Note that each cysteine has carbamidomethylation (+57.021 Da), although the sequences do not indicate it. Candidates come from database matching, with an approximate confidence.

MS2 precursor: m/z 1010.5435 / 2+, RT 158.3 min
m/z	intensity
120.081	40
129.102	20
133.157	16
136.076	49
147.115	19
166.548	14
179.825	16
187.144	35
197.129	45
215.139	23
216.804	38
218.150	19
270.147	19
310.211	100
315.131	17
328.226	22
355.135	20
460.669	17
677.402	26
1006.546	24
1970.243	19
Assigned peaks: y1 = 147.115, y2 = 218.150, y6 = 677.402, y9 = 1006.546, b2 = 215.139, b3 = 328.226, y1-H2O = 129.102, b2-H2O = 197.129, b3-H2O = 310.211, a2 = 187.144, QDA internal = 315.131, immonium F = 120.081
Candidate peptides:
* LTIIQQDAMTIDFAQLAK (high, 90%)
Calculated monoisotopic mass: 2019.0711 Da; Precursor error: +0.7 ppm; Explained intensity: 65%; Cleavages seen: 6 of 17; Species: Proteus mirabilis; Measured neutral mass: 2019.072 Da

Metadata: Organisms in this study: Candida albicans and Proteus mirabilis HI4320. Sample conditions: strain: HI4320; medium: KBM cell culture medium; treatment: none (unconditioned medium); time: 5 h. Digest: trypsin. Acquisition was done on Q Exactive HF.